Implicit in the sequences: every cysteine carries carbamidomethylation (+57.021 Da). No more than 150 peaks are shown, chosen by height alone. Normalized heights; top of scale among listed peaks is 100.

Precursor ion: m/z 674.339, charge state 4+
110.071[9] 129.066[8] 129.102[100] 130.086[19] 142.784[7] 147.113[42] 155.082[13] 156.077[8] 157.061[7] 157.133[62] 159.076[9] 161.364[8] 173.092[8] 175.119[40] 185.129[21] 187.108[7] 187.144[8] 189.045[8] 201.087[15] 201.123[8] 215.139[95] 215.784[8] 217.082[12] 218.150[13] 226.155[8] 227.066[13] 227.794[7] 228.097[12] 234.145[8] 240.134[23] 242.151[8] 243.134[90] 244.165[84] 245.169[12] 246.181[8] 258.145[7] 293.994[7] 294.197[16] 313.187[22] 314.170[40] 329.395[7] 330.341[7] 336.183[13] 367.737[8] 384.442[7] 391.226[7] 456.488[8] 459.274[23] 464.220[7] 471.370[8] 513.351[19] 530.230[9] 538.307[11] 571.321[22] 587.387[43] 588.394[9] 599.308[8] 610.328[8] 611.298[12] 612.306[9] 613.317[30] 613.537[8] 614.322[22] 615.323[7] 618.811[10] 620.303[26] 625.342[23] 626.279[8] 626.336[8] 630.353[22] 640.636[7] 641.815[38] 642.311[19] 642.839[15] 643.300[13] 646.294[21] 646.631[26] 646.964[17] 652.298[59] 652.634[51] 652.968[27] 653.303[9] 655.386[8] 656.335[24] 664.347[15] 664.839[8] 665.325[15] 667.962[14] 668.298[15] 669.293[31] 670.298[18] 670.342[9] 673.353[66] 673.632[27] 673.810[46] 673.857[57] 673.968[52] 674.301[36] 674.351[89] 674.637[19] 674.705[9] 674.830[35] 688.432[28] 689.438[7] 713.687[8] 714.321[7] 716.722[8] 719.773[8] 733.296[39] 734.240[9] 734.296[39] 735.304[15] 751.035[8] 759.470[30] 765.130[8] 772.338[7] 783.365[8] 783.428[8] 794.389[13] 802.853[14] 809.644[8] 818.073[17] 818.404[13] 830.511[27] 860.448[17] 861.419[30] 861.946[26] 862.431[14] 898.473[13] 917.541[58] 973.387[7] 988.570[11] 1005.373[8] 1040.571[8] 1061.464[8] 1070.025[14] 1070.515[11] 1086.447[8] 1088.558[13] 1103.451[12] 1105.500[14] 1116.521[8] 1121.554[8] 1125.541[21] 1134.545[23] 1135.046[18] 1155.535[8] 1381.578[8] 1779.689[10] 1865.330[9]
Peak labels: y1-H2O = 129.102, y1-NH3 = 130.086, y1 = 147.113, a2 = 215.139, b2 = 243.134, y5++ = 294.197, int(PSK) = 313.187, b3 = 314.170, y9++ = 459.274, y11++ = 538.307, y5 = 587.387, y5 isotope = 588.394, y13++ = 625.342, y6 = 688.432, y6 isotope = 689.438, y21+++ = 713.687, b13-H2O++ = 714.321, y7 = 759.470, y23+++ = 794.389, y24+++ = 818.073, y24+++ isotope = 818.404, y8 = 830.511, y17++ = 861.946, y9 = 917.541, y10 = 988.570, y21++ = 1070.025, y22-H2O++ = 1125.541, y22++ = 1134.545, y22++ isotope = 1135.046
Candidate sequences:
1. LEAIEDDSVKETDSSSASAATPSKKK	secure, 99%
Modified residues: none; Chemical formula: C111H188N30O47; Theoretical neutral mass: 2693.3243 Da; Matched intensity: 29%; Cleavages seen: 14 of 25; From protein: Ubiquitin carboxyl-terminal hydrolase 14 (USP14, P54578); Position in protein: 215-240; Protein's organism: Homo sapiens

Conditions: Sample from Homo sapiens. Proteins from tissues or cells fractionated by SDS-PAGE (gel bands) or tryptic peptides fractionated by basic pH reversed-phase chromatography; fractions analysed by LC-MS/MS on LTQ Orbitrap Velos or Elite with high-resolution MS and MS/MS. Conditions of this sample: clinical group: histologically normal; time: adult; material: frontal cortex; extract: basic reversed-phase peptide fractionation; method: basic reversed-phase fractionation, LTQ Orbitrap Elite; fraction: 04. Proteins were subjected to digestion with trypsin. Fragmentation by HCD.